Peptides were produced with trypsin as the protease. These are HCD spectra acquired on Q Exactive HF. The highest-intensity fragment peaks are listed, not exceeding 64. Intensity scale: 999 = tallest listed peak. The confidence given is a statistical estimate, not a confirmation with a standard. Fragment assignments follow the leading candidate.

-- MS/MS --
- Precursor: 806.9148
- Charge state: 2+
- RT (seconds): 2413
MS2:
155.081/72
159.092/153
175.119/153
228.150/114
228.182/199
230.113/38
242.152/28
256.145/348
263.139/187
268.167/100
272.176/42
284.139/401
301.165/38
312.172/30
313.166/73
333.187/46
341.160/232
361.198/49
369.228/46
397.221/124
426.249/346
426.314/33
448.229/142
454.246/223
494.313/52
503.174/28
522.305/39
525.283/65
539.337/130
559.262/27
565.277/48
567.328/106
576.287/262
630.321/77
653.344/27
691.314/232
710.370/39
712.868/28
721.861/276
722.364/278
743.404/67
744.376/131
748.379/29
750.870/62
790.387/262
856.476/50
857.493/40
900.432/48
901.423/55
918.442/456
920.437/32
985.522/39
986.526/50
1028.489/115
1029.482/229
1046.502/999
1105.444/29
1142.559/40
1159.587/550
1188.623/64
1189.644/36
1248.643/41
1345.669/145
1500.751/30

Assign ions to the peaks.
175.119 = y(1) +R, 361.198 = y(2) +W, 448.229 = y(3) +S, 576.287 = y(4) +Q, 691.314 = y(5) +D, 790.387 = y(6) +V, 918.442 = y(7) +Q, 1046.502 = y(8) +Q, 1159.587 = y(9) +I, 1345.669 = y(10) +W, 721.861 = y(11) 2+ +P, 268.167 = b(3) +LGP, 454.246 = b(4) +W, 567.328 = b(5) +I, 559.262 = y(4)-NH3, 900.432 = y(7)-H2O, 901.423 = y(7)-NH3, 1028.489 = y(8)-H2O, 1029.482 = y(8)-NH3, 1142.559 = y(9)-NH3, 426.249 = a(4), 539.337 = a(5), 155.081 = internal-GP, 242.152 = internal-IQ, 256.145 = internal-PW-CO, 284.139 = internal-PW, 341.160 = internal-GPW, 397.221 = internal-PWI, 525.283 = internal-PWIQ, 653.344 = internal-PWIQQ, 159.092 = imm(W), 722.364 = y(11) 2+ isotope

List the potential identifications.
LGPWIQQVDQSWR
Estimated probability: 0.99
Alternative assignments: n/a

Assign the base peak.
m/z 1046.502 = y(8); the last 8 residues (QQVDQSWR), charge 1+.

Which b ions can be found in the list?
b3, b4 and b5.